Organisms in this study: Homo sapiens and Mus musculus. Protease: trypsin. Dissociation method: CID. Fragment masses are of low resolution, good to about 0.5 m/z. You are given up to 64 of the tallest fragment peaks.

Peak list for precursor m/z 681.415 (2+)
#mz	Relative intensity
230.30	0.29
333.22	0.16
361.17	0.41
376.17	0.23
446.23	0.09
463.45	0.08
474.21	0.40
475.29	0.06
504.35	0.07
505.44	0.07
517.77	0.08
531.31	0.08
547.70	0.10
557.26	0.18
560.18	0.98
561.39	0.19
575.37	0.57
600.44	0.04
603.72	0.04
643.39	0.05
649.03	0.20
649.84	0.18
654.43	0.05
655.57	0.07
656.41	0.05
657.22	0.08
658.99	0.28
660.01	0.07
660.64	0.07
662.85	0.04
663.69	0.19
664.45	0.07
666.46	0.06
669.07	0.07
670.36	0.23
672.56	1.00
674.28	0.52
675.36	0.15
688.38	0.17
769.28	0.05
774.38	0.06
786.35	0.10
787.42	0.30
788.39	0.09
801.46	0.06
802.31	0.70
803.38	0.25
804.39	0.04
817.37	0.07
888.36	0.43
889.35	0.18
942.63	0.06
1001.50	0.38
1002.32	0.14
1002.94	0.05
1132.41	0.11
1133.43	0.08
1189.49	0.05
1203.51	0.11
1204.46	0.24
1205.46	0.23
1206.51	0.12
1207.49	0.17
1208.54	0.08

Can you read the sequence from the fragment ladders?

Precursor (2+) at m/z 681.415: neutral mass 1360.815 Da.

y series, C-terminal residue first, counted from water plus a proton (19.018):
y1 376.17: +357.15 = K(+229.16)
y3 560.18: +184.01 = possibly A + L/I, or P + S
y4 674.28: +114.10 = N
y5 787.42: +113.14 = L/I
y6 888.36: +100.94 = T
y7 1001.50: +113.14 = L/I
Spacing between the final y ion and MH+: 360.32 = M with the terminal +229.16

We read the b series from the N-terminus, starting from a proton (1.007):
b1 361.17: +360.16 = M with the terminal +229.16
b2 474.21: +113.04 = L/I
b3 575.37: +101.16 = T
b4 688.38: +113.01 = L/I
b5 802.31: +113.93 = N
Delta mass, final b ion to full peptide (MH+ minus water): 541.50 = a gap, left open

These steps get as far as [TMT6plex]-MLTLN[184.01 Da]K[TMT6plex], leaving the gaps open. Leu and Ile weigh the same, so both are written L.

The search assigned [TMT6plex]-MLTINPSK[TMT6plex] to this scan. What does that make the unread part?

- PS: calculated 184.085, observed 184.01
The whole peptide comes to 1360.815 Da, against 1360.815 measured.

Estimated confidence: 0.99
Interpreted peaks: y1 376.17, y3 560.18, y4 674.28, y5 787.42, y6 888.36, y7 1001.50, b1 361.17, b2 474.21, b3 575.37, b4 688.38, b5 802.31, y4-NH3 657.22, b3-H2O 557.26, b4-H2O 670.36, a1 333.22, a5 774.38, a2 or y2-NH3 446.23, p-H2O++ 672.56, b2 isotope 475.29, y4 isotope 675.36, y5 isotope 788.39, b5 isotope 803.38, y6 isotope 889.35, y7 isotope 1002.32